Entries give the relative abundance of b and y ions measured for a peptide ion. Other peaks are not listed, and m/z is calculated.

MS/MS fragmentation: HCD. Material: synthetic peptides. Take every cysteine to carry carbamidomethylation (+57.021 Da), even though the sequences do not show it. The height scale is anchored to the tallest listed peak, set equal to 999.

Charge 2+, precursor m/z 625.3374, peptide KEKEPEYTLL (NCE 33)
132.102	250 y1
245.186	639 y2
258.145	110 b2
346.234	40 y3
386.240	90 b3
452.724	100 b7(2+)
503.248	350 b8(2+)
515.282	420 b4
559.790	310 b9(2+)
612.335	60 b5
735.392	90 y6
741.378	270 b6
904.441	330 b7
992.530	70 y8
1005.489	999 b8
1118.573	230 b9
1121.573	50 y9

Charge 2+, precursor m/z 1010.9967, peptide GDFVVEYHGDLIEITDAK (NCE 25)
147.113	110 y1
218.150	699 y2
320.124	460 b3
333.177	180 y3
419.193	500 b4
434.225	549 y4
518.261	310 b5
547.309	230 y5
606.317	80 y11(2+)
647.304	360 b6
676.351	220 y6
687.849	140 y12(2+)
737.846	110 b13(2+)
752.370	430 y13(2+)
789.435	110 y7
794.388	60 b14(2+)
801.904	470 y14(2+)
810.367	140 b7
851.438	130 y15(2+)
902.519	150 y8
924.973	539 y16(2+)
947.426	519 b8
1004.447	80 b9
1074.568	909 y10
1119.474	150 b10
1211.627	999 y11
1232.558	160 b11
1345.642	310 b12
1374.690	480 y12
1474.685	410 b13
1503.733	519 y13
1587.769	280 b14
1602.801	290 y14
1688.817	120 b15
1803.844	310 b16
1874.881	120 b17

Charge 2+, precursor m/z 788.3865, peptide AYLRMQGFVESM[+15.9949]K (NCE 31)
147.113	310 y1
235.108	130 b2
294.148	280 y2
348.192	40 b3
381.180	599 y3
484.245	110 b8(2+)
504.293	160 b4
510.223	260 y4
533.779	100 b9(2+)
598.300	140 b10(2+)
609.291	90 y5
635.333	50 b5
641.816	30 b11(2+)
671.336	80 y11(2+)
763.392	300 b6
813.381	130 y7
820.413	140 b7
967.482	490 b8
1066.550	719 b9
1072.480	100 y9
1195.593	999 b10
1282.625	360 b11
1429.660	130 b12

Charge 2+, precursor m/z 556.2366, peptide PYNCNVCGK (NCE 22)
147.113	10 y1
204.134	190 y2
261.123	440 b2
364.165	210 y3
375.166	150 b3
426.179	30 y7(2+)
507.710	110 y8(2+)
535.197	20 b4
577.276	80 y5
649.240	60 b5
737.307	200 y6
748.308	90 b6
851.350	999 y7
908.339	90 b7
1014.413	370 y8

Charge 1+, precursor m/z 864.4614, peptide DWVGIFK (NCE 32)
147.113	40 y1
294.181	460 y2
302.114	380 b2
401.182	220 b3
407.265	100 y3
458.203	999 b4
464.287	549 y4
563.355	330 y5
571.287	330 b5
718.356	60 b6
749.434	250 y6

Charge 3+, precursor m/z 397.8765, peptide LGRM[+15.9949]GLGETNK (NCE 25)
147.113	60 y1
171.113	20 b2
237.628	10 b4(2+)
261.156	60 y2
266.139	50 b5(2+)
274.637	30 y5(2+)
322.681	50 b6(2+)
327.214	10 b3
331.179	10 y6(2+)
351.192	10 b7(2+)
362.203	170 y3
415.713	20 b8(2+)
466.237	20 b9(2+)
474.249	30 b4
491.246	70 y4
511.258	60 y9(2+)
523.258	10 b10(2+)
531.271	300 b5
539.769	999 y10(2+)
548.267	759 y5
644.355	60 b6
661.352	30 y6
701.376	20 b7
718.373	20 y7